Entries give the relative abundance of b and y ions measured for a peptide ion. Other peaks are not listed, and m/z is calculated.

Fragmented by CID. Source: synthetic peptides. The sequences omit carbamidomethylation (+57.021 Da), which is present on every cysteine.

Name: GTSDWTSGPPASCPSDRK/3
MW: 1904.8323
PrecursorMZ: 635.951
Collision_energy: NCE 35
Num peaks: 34
246.108 1 b3+
253.140 1 y4++
301.666 1 y5++
303.214 4 y2+
361.135 3 b4+
381.682 1 y6++
418.241 1 y3+
425.198 3 y7++
460.716 4 y8++
505.273 4 y4+
509.243 2 y9++
547.215 14 b5+
557.769 25 y10++
586.280 45 y11++
602.326 6 y5+
629.796 14 y12++
648.262 3 b6+
680.320 100 y13++
735.294 5 b7+
762.356 2 y6+
773.359 42 y14++
792.316 3 b8+
830.873 23 y15++
849.388 3 y7+
874.389 52 y16++
880.371 6 b17++
889.369 4 b9+
920.425 1 y8+
986.421 1 b10+
1017.478 1 y9+
1057.458 1 b11+
1114.531 1 y10+
1144.491 1 b12+
1171.552 1 y11+

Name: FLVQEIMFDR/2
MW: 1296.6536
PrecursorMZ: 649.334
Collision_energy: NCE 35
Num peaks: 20
261.160 50 b2+
290.146 12 y2+
341.173 2 y5++
360.228 17 b3+
437.214 52 y3+
469.724 3 y7++
488.287 13 b4+
519.258 53 y8++
568.255 79 y4+
575.800 5 y9++
617.329 30 b5+
681.339 57 y5+
730.413 28 b6+
810.381 77 y6+
861.454 22 b7+
938.440 100 y7+
1008.522 9 b8+
1037.508 85 y8+
1123.549 5 b9+
1150.593 3 y9+

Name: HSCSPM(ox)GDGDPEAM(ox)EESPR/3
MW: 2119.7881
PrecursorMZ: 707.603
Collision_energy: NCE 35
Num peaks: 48
225.098 1 b2+
272.172 8 y2+
285.110 1 b5++
358.628 1 b6++
359.204 16 y3+
382.666 1 y6++
385.129 1 b3+
387.139 1 b7++
418.184 3 y7++
444.652 5 b8++
472.161 6 b4+
473.163 2 b9++
488.246 6 y4+
531.232 100 y9++
569.214 1 b5+
579.203 2 b11++
617.256 11 y11++
617.289 11 y5+
643.724 7 b12++
674.770 1 y12++
679.243 10 b13++
716.249 8 b6+
752.760 8 b14++
764.324 10 y6+
773.271 2 b7+
776.798 1 y14++
817.282 7 b15++
825.325 3 y15++
835.361 7 y7+
868.841 1 y16++
881.803 22 b16++
888.297 2 b8+
925.319 14 b17++
945.319 2 b9+
948.856 1 y17++
964.404 2 y8+
973.846 1 b18++
992.372 1 y18++
1060.346 37 b10+
1061.457 38 y9+
1157.399 1 b11+
1176.484 1 y10+
1233.505 1 y11+
1286.441 1 b12+
1348.532 1 y12+
1357.478 1 b13+
1405.554 1 y13+
1504.514 1 b14+

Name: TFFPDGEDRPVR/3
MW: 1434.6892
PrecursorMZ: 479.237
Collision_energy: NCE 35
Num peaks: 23
175.119 1 y1+
186.124 1 y3++
249.123 52 b2+
264.174 1 y4++
274.187 1 y2+
321.688 4 y5++
371.240 1 y3+
414.720 10 y7++
472.233 2 y8++
493.245 1 b4+
520.760 100 y9++
527.341 2 y4+
533.235 1 b9++
581.762 1 b10++
608.271 1 b5+
642.368 1 y5+
665.293 1 b6+
667.828 8 y11++
794.336 1 b7+
828.432 1 y7+
909.362 1 b8+
943.459 1 y8+
1065.464 1 b9+

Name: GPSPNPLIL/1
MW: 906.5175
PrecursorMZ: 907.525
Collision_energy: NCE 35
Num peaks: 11
339.166 1 b4+
358.270 1 y3+
453.209 6 b5+
455.323 8 y4+
550.262 1 b6+
569.366 1 y5+
663.346 13 b7+
666.419 26 y6+
753.451 3 y7+
776.430 100 b8+
850.503 1 y8+

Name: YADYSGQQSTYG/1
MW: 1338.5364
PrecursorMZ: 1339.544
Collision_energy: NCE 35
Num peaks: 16
427.182 1 y4+
513.198 2 b4+
555.241 3 y5+
600.230 4 b5+
657.251 2 b6+
683.299 5 y6+
740.321 6 y7+
785.310 21 b7+
827.353 9 y8+
913.369 46 b8+
990.416 11 y9+
1000.401 22 b9+
1101.448 40 b10+
1105.443 7 y10+
1176.480 1 y11+
1264.512 100 b11+

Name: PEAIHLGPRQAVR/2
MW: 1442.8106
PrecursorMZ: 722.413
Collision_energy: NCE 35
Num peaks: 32
227.103 2 b2+
274.187 1 y2+
298.140 8 b3+
331.187 1 b6++
345.224 1 y3+
392.233 1 y7++
408.224 1 b8++
411.224 3 b4+
448.775 1 y8++
473.283 4 y4+
486.275 1 b9++
517.304 4 y9++
548.283 10 b5+
550.304 1 b10++
573.846 3 y10++
585.823 4 b11++
609.365 100 y11++
629.384 1 y5+
635.357 6 b12++
661.367 13 b6+
673.886 3 y12++
726.437 1 y6+
783.458 6 y7+
815.441 1 b8+
896.542 4 y8+
971.542 3 b9+
1033.601 2 y9+
1099.601 1 b10+
1146.685 1 y10+
1170.638 2 b11+
1217.723 1 y11+
1269.706 17 b12+

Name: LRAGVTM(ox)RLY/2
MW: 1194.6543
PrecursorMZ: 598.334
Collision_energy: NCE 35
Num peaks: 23
182.081 20 y1+
249.163 2 b5++
270.192 27 b2+
295.165 7 y2+
341.230 8 b3+
350.178 1 y5++
373.205 3 b7++
398.251 9 b4+
399.713 5 y6++
428.223 10 y7++
451.255 87 b8++
451.266 87 y3+
463.742 4 y8++
507.797 100 b9++
541.792 13 y9++
699.349 20 y5+
745.403 12 b7+
798.418 6 y6+
855.439 11 y7+
901.504 2 b8+
926.476 40 y8+
1014.588 16 b9+
1082.578 1 y9+

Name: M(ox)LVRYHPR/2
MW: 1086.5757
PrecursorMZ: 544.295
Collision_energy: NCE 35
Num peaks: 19
175.119 9 y1+
261.127 3 b2+
272.172 3 y2+
340.183 1 b5++
360.195 5 b3+
364.701 1 y5++
408.713 37 b6++
409.231 39 y3+
414.235 3 y6++
457.239 9 b7++
470.777 10 y7++
516.296 100 b4+
572.294 2 y4+
679.360 3 b5+
728.395 5 y5+
816.419 3 b6+
827.464 5 y6+
913.471 3 b7+
940.548 4 y7+

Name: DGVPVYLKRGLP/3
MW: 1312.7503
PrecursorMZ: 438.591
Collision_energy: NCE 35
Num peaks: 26
173.056 2 b2+
229.155 1 y2+
272.124 8 b3+
285.690 1 y5++
286.176 1 y3+
342.232 1 y6++
369.177 1 b4+
423.763 3 y7++
436.747 1 b8++
442.277 1 y4+
468.245 1 b5+
473.298 4 y8++
514.798 1 b9++
521.824 100 y9++
543.309 2 b10++
570.372 1 y5+
571.358 6 y10++
599.851 6 b11++
599.869 6 y11++
631.309 1 b6+
683.456 1 y6+
744.393 1 b7+
846.520 1 y7+
872.488 1 b8+
945.588 1 y8+
1042.641 1 y9+